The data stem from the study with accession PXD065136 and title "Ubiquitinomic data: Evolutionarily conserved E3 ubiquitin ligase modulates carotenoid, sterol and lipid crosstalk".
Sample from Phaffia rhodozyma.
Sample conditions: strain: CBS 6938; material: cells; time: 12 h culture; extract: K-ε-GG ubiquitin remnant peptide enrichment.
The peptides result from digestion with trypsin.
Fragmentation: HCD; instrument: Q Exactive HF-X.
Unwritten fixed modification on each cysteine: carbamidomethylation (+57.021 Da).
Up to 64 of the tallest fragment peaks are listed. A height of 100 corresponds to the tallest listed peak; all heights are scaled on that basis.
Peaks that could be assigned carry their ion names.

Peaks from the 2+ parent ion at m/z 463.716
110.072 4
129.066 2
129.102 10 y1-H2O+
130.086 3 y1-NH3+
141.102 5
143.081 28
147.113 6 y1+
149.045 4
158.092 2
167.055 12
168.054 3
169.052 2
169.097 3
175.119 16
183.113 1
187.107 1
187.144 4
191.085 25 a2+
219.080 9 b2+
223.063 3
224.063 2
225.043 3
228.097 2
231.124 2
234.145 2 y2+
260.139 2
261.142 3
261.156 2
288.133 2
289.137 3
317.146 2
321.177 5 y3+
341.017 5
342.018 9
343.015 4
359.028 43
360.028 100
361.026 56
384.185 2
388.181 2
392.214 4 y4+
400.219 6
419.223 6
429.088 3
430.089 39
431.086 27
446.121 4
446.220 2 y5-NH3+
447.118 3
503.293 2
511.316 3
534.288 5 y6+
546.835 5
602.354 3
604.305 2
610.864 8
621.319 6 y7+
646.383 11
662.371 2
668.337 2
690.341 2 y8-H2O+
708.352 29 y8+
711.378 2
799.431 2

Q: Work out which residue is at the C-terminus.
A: Residue: lysine (K).

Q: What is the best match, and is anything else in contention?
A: SMSSAAASSK
Match confidence: 99%
Close rivals: none in contention

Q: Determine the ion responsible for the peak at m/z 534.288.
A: The ion at m/z 534.288 is y6+, corresponding to the last 6 residues (AAASSK), charge 1+.

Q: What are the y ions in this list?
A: y1, y2, y3, y4, y6, y7 and y8.

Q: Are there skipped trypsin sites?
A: Count: 0.

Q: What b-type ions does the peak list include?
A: b2.